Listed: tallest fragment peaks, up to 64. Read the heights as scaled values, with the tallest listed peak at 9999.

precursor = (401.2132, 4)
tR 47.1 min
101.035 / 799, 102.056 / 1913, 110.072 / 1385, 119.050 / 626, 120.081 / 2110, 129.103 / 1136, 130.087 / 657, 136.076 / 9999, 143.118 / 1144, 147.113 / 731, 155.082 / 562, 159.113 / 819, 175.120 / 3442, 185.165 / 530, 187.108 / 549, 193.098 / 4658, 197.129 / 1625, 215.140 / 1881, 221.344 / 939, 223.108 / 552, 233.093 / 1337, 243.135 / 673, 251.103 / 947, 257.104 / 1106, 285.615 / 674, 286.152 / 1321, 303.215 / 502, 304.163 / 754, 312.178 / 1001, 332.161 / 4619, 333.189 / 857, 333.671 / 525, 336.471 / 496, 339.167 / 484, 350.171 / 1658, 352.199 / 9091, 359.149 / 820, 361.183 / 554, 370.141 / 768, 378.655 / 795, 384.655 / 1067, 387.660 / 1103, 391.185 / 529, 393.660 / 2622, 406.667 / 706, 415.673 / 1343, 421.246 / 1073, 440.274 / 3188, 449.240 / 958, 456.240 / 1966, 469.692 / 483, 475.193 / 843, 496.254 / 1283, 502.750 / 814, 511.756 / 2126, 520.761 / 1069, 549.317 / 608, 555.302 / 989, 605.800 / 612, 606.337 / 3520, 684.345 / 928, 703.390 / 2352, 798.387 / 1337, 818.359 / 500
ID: YSVVLELNEDHRK [99%]
Chemical formula: C70H112N20O23 | Monoisotopic mass: 1600.8209 Da | Precursor mass error: +1.7 ppm | Share of listed intensity explained: 41% | Cleavages seen: 11 of 12 | Neutral mass: 1600.824 Da | Order not fixed by the main ion series: Y1-S2
Ions assigned:
101.035 / 799 ?, 102.056 / 1913 E immonium, 110.072 / 1385 H immonium, 119.050 / 626 ?, 120.081 / 2110 ?, 129.103 / 1136 y_1-H2O, 130.087 / 657 y_1-NH3, 136.076 / 9999 Y immonium, 143.118 / 1144 ?, 147.113 / 731 y_1, 155.082 / 562 ?, 159.113 / 819 ?, 175.120 / 3442 ?, 185.165 / 530 ?, 187.108 / 549 ?, 193.098 / 4658 ?, 197.129 / 1625 ?, 215.140 / 1881 ?, 221.344 / 939 ?, 223.108 / 552 a_2, 233.093 / 1337 b_2-H2O, 243.135 / 673 ?, 251.103 / 947 b_2, 257.104 / 1106 ?, 285.615 / 674 ?, 286.152 / 1321 ?, 303.215 / 502 y_2, 304.163 / 754 ?, 312.178 / 1001 ?, 332.161 / 4619 b_3-H2O, 333.189 / 857 ?, 333.671 / 525 y_5-H2O²⁺, 336.471 / 496 ?, 339.167 / 484 ?, 350.171 / 1658 b_3, 352.199 / 9091 ?, 359.149 / 820 ?, 361.183 / 554 ?, 370.141 / 768 ?, 378.655 / 795 ?, 384.655 / 1067 ?, 387.660 / 1103 ?, 391.185 / 529 y_6-NH3²⁺, 393.660 / 2622 ?, 406.667 / 706 ?, 415.673 / 1343 ?, 421.246 / 1073 a_4, 440.274 / 3188 y_3, 449.240 / 958 b_4, 456.240 / 1966 y_7²⁺, 469.692 / 483 ?, 475.193 / 843 ?, 496.254 / 1283 ?, 502.750 / 814 ?, 511.756 / 2126 y_8-H2O²⁺, 520.761 / 1069 y_8²⁺, 549.317 / 608 ?, 555.302 / 989 y_4, 605.800 / 612 ?, 606.337 / 3520 ?, 684.345 / 928 y_5, 703.390 / 2352 ?, 798.387 / 1337 y_6, 818.359 / 500 ?

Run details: Sample source (organism): Homo sapiens. Experimental condition: material: bladder tissue; method: LC-MS/MS, Q Exactive HF. Protein digestion was performed with trypsin. The peptide ions were fragmented by HCD.